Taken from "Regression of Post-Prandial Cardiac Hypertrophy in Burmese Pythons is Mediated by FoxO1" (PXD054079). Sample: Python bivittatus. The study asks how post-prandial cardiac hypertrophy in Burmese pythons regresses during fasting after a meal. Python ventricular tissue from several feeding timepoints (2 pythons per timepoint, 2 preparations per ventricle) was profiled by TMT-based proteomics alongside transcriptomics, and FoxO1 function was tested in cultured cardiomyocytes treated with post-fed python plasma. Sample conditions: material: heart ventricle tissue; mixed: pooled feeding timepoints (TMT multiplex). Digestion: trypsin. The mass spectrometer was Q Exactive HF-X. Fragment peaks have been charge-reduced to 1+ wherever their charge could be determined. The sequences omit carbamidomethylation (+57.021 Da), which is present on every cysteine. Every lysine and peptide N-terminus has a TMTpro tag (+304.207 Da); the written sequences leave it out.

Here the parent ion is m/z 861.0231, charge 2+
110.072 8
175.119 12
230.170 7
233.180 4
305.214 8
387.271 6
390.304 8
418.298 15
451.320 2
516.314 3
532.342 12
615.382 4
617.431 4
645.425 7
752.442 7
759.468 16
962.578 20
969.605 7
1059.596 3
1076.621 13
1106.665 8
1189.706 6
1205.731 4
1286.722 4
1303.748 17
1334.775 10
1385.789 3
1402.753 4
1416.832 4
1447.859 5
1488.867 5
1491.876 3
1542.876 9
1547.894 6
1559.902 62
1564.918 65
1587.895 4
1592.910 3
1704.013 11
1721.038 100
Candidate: LNINPIHVELVR
Conf.: 0.99
PTMs: only the fixed ones; Formula: C72[13C]7H134N20[15N]2O20; Mass error: -0.2 ppm; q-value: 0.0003; Organism: Python bivittatus; Order not fixed by the main ion series: P5-I6
Fragment ions: imm(H) = 110.072 | y1 = 175.119 | whole tag = 305.214 | y3 = 387.271 | a1 = 390.304 | b1 = 418.298 | y4 = 516.314 | b2 = 532.342 | y5 = 615.382 | a3 = 617.431 | b3 = 645.425 | y6 = 752.442 | b4 = 759.468 | y8 = 962.578 | b6 = 969.605 | y9-NH3 = 1059.596 | y9 = 1076.621 | b7 = 1106.665 | y10 = 1189.706 | b8 = 1205.731 | y11-NH3 = 1286.722 | y11 = 1303.748 | b9 = 1334.775 | b10 = 1447.859 | precursor = 1721.038